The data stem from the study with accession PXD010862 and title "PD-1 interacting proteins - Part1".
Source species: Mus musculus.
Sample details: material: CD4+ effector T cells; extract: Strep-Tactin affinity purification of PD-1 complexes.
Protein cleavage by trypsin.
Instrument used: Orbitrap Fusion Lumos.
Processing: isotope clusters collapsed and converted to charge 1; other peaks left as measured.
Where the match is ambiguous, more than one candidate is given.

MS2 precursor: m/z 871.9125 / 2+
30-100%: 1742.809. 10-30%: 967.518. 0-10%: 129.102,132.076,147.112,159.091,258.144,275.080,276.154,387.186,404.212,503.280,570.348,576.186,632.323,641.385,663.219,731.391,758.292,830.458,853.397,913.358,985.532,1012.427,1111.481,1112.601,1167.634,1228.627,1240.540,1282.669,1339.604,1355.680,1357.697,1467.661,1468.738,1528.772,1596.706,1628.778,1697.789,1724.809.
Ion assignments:
ion	m/z
y1	147.112
y2	276.154
y3	404.212
y4	503.280
y5	632.323
y6	731.391
y7	830.458
y8	967.518
y10	1167.634
y11	1282.669
y12	1468.738
y13	1628.778
b2	275.080
b4	576.186
b5	663.219
b7	913.358
b8	1012.427
b10	1240.540
b11	1339.604
b12	1467.661
b13	1596.706
y1-H2O	129.102
y2-H2O	258.144
y3-NH3	387.186
b6-H2O	758.292
prec	1742.809
imm. W	159.091
Interpretation: [Carbamidomethyl]-GC[Carbamidomethyl]WDSIHVVEVQEK
Confidence in the match: probable
Modified residues: carbamidomethylation on the N-terminus and carbamidomethylation on C2
Chemical formula: C75H115N21O25S
Theoretical neutral mass: 1741.8094 Da
Share of listed intensity explained: 84%
Protein match: F-actin-capping protein subunit beta (Capzb, P47757)
Measured neutral mass: 1741.810 Da